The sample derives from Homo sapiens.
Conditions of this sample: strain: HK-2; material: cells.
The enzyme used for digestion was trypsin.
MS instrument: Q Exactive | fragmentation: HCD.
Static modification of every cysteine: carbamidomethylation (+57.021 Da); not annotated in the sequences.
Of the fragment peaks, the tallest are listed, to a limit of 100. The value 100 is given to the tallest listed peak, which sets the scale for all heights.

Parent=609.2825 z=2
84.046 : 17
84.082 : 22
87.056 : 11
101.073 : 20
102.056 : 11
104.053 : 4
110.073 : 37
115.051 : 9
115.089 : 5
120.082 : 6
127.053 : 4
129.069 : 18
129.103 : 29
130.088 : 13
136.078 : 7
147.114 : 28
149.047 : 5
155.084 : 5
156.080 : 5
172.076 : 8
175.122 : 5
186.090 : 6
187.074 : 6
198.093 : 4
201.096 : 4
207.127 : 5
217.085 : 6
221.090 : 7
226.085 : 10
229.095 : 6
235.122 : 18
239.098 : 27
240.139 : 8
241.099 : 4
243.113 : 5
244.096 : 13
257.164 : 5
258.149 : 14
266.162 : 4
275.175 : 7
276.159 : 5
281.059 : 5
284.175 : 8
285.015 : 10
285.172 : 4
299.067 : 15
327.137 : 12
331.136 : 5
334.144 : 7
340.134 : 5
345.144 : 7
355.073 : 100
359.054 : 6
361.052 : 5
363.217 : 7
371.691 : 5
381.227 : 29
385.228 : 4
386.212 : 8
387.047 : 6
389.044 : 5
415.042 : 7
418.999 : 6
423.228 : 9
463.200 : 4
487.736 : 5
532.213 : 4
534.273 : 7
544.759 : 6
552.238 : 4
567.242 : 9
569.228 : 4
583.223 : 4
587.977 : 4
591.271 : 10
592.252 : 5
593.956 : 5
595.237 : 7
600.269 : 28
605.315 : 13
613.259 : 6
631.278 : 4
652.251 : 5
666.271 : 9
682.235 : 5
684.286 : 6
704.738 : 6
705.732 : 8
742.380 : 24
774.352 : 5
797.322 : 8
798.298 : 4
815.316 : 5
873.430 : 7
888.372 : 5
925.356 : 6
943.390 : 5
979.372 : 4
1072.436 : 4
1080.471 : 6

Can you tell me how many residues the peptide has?
10 residues.

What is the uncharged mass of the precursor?
Neutral mass = 2 × (m/z − 1.00728) = 1216.550 Da.

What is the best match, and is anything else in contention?
1) ENTMHAMQQK (firm, 99%)

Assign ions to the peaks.
y1 (147.11); y2 (275.18); y4 (534.27); y5 (605.32); y6 (742.38); y6++ (371.69); y8++ (487.74); y9++ (544.76); b2 (244.10); b3 (345.14); b6 (684.29); b8 (943.39); y1-H2O (129.10); y1-NH3 (130.09); y2-H2O (257.16); y2-NH3 (258.15); y3-NH3 (386.21); b2-H2O (226.09); b3-H2O (327.14); b5-H2O (595.24); b6-H2O (666.27); b7-H2O (797.32); b7-NH3 (798.30); a1 (102.06); precursor-H2O++ (600.27); immonium E-H2O (84.05); immonium K-NH3 (84.08); immonium N (87.06); immonium Q (101.07); immonium M (104.05); immonium H (110.07)

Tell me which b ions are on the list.
b2, b3, b6 and b8.

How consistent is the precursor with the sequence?
The deviation from the calculated m/z of 609.2737 is +14.4 ppm.